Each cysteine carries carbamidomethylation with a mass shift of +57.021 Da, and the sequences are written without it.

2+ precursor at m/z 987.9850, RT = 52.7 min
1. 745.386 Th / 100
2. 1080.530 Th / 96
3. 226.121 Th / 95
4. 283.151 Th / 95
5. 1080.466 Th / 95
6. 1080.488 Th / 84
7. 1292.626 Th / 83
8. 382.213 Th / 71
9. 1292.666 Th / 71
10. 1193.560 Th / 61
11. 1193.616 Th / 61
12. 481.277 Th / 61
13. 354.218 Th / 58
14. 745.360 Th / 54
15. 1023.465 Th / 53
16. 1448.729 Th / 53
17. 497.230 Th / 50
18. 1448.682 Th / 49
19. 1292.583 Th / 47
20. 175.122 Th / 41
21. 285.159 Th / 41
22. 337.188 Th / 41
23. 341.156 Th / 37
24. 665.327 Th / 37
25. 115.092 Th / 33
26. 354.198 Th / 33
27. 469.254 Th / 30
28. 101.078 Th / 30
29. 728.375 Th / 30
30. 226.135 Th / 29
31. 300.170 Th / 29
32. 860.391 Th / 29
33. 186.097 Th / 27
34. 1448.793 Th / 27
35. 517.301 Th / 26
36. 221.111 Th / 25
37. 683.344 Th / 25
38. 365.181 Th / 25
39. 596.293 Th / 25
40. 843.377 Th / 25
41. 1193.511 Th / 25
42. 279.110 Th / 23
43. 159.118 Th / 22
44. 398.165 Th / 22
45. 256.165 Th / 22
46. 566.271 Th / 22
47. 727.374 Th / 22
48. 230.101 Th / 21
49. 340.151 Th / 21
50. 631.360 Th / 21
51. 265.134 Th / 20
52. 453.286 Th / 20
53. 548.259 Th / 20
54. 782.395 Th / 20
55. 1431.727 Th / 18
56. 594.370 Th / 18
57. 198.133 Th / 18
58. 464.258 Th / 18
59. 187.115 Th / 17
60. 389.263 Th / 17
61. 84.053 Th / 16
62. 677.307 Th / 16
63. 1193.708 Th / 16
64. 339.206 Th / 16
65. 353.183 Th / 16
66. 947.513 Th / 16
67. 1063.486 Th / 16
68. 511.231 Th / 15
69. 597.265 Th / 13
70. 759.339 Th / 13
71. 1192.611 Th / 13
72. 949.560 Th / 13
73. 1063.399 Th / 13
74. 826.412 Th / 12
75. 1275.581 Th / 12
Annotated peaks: {"159.118": "a2", "175.122": "y1", "187.115": "b2", "256.165": "internal-GVV", "285.159": "internal-QGV", "382.213": "internal-PQGV", "389.263": "y3", "398.165": "internal-DPQG", "481.277": "internal-PQGVV", "517.301": "y4", "566.271": "b6-H2O", "631.360": "y5", "665.327": "b7-H2O", "683.344": "b7", "727.374": "y6-H2O", "728.375": "y6-NH3", "745.386": "y6", "782.395": "b8", "843.377": "y7-NH3", "860.391": "y7", "1023.465": "y8", "1063.486": "y9-NH3", "1080.488": "y9", "1193.616": "y10", "1292.666": "y11", "1431.727": "y13-NH3", "1448.729": "y13"}
Best match: SVDPQGVVIGYN[Deamidated]NNQTLR
Probability: 90%
Close rivals: SVDPQGVVIGYNN[Deamidated]NQTLR, probability 5%
Observed mass: 1973.955 Da | Order not shown by the fragments: S1-V2, D3-Q5, G6-V7, T16-L17

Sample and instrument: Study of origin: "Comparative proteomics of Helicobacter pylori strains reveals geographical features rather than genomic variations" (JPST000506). The sample: organism: Helicobacter pylori. Peptides were produced with trypsin as the protease.